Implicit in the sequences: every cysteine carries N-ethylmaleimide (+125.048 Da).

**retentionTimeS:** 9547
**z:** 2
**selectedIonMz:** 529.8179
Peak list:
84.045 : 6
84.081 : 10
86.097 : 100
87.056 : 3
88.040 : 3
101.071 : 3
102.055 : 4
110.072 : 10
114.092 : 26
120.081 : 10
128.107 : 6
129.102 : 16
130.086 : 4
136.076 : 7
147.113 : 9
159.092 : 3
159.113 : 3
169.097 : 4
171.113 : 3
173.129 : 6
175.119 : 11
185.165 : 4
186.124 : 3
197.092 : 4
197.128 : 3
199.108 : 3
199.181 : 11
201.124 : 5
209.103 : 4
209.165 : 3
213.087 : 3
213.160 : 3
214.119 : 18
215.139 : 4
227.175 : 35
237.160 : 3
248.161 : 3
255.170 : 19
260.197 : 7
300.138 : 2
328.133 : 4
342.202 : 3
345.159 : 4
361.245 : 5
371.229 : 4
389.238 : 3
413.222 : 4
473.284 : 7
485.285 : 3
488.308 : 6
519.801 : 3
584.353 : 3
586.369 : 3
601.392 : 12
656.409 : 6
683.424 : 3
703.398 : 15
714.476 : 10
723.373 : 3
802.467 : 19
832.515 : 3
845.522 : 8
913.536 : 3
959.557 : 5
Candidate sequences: {"VNMLIVELK": "99%"}
Mods: none | Formula: C48H87N11O13S | Mass error: +0.7 ppm | Matched intensity: 47% | Backbone bonds with an ion: 8 of 8 | Protein match: Dynein heavy chain, cytoplasmic (Dhc64C, P37276) | Residues the ladder does not order: none
Peaks accounted for: y1 147.11, y2 260.20, y3 389.24, y4 488.31, y5 601.39, y6 714.48, y7 845.52, y8 959.56, b2 214.12, b3 345.16, y1-H2O 129.10, y1-NH3 130.09, y3-H2O 371.23, b2-NH3 197.09, b3-NH3 328.13, a2 186.12, internal IVE 342.20, immonium E-H2O 84.05, immonium K-NH3 84.08, immonium L/I 86.10, immonium N 87.06, immonium E 102.06

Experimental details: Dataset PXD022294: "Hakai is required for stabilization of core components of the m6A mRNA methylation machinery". Sample species: Drosophila melanogaster. The protease here was trypsin. Mass spectrometer: Q Exactive Plus. Fragmentation method: HCD.